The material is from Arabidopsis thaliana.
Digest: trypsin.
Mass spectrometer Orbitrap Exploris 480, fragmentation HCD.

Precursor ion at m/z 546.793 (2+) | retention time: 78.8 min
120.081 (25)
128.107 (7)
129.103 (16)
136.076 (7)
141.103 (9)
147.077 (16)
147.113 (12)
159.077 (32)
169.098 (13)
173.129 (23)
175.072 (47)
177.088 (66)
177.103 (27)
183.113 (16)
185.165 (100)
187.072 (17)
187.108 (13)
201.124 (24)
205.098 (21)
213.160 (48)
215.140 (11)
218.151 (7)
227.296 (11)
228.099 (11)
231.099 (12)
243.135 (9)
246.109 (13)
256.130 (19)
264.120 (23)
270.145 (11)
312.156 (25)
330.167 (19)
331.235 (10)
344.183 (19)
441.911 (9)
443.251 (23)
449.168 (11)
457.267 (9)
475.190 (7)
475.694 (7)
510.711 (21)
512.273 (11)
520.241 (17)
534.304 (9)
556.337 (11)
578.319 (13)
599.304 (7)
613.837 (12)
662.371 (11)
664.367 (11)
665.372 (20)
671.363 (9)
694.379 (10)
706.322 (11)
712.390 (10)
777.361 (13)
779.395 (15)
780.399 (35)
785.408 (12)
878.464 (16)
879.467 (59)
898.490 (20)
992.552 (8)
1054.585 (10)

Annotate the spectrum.
y2 +SA	177.088
y3 +S	264.120
b2 +VT	201.124
b3 +E	330.167
b4 +L	443.251
b5 +L	556.337
y2-H2O	159.077
y3-H2O	246.109
b2-H2O	183.113
b3-H2O	312.156
b7-H2O	712.390
b9-H2O	898.490
a2	173.129
internal-TEL	344.183
internal-TELL	457.267

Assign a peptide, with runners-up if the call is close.
VTELLSSVSSA - secure, 99%